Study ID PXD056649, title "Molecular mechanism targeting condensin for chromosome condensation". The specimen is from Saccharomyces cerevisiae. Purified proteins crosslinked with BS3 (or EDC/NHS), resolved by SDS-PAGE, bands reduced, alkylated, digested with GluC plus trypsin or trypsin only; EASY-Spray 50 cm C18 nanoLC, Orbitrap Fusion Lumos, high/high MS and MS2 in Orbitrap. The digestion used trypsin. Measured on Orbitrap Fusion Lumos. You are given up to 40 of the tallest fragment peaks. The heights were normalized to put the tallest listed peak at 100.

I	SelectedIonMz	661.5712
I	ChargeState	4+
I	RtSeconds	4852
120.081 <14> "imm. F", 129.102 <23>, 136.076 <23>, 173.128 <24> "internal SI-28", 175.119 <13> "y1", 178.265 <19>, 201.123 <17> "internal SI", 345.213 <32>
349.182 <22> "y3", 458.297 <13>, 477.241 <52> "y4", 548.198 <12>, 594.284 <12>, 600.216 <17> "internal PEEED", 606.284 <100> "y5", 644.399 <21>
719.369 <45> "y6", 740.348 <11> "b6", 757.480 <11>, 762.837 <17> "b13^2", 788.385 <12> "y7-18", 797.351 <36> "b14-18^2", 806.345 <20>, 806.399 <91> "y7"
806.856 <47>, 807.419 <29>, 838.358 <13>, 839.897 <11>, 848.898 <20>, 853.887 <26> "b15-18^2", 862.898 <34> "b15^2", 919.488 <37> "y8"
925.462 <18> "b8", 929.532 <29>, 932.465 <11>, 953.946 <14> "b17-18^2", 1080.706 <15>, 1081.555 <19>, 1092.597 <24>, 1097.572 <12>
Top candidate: KTMMTFGKPEEEDSILSLEQSSR
Match confidence: 99%
Runners-up: none
Formula: C111H183N29O41S2 | Precursor error: -0.4 ppm | Backbone bonds with an ion: 10 of 22 | Protein: Condensin complex subunit 1 (YCS4, Q06156) | Taxon: Saccharomyces cerevisiae